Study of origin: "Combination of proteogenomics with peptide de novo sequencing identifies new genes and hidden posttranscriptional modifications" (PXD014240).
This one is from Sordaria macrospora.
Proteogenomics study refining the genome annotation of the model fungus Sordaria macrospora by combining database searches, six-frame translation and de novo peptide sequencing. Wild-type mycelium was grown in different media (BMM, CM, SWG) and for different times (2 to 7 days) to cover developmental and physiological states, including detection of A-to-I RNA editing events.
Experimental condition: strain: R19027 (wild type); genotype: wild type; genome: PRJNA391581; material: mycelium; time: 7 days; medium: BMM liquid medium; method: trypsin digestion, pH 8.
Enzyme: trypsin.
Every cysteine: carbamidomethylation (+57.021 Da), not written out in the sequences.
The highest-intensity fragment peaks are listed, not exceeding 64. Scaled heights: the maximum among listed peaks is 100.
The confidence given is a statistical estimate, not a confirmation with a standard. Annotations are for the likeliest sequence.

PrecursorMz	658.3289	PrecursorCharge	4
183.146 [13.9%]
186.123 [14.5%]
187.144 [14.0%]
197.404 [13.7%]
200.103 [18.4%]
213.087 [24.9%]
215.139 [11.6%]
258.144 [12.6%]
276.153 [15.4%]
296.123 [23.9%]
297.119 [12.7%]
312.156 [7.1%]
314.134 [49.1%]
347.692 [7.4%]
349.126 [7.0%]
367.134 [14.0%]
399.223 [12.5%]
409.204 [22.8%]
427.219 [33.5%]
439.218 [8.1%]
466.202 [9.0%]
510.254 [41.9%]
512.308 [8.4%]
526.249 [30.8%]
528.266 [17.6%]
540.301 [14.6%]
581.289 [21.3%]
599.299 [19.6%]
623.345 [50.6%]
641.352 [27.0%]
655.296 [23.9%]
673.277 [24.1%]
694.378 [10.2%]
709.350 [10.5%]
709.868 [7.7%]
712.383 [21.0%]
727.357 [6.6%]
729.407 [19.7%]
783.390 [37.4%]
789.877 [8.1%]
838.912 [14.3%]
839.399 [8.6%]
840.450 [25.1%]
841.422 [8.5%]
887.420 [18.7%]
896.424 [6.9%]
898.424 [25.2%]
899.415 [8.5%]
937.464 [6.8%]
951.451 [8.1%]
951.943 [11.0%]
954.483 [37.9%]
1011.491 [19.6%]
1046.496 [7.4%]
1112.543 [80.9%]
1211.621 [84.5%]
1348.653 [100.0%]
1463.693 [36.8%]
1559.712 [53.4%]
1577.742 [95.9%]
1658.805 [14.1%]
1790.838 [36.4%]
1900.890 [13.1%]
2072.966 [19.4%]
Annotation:
183.146	a2
187.144	TL-CO internal
200.103	AQ internal
213.087	PD internal
215.139	TL internal
258.144	y2-H2O
276.153	y2
296.123	PDT-H2O internal
314.134	PDT internal
367.134	N(deam)NH internal
399.223	a4
409.204	b4-H2O
427.219	b4
439.218	y3
466.202	VN(deam)NH internal
512.308	a5
526.249	y4
528.266	PDTLT internal
540.301	b5
599.299	PDTLTA internal
623.345	b6-H2O
641.352	b6
655.296	y5
694.378	b7-H2O
712.383	b7
783.390	y6
838.912	y14 2+
840.450	b8
887.420	y15-NH3 2+
898.424	y7
937.464	b9-NH3
951.451	y16-NH3 2+
954.483	b9
1011.491	y8
1112.543	y9
1211.621	y10
1348.653	y11
1559.712	y13-H2O
1577.742	y13
1658.805	y14-H2O
1790.838	y15
1900.890	y16-H2O
2072.966	y18-H2O
Proposed peptide: IPDTLTAQNVN(deam)NHVTLDKESYEK [55%]; alternatively IPDTLTAQNVNN(deam)HVTLDKESYEK [40%]
The fragments leave the site open.
From protein: Uncharacterized protein (SMACR_06292, A0A8S8ZWH9)
Precursor neutral mass: 2629.286 Da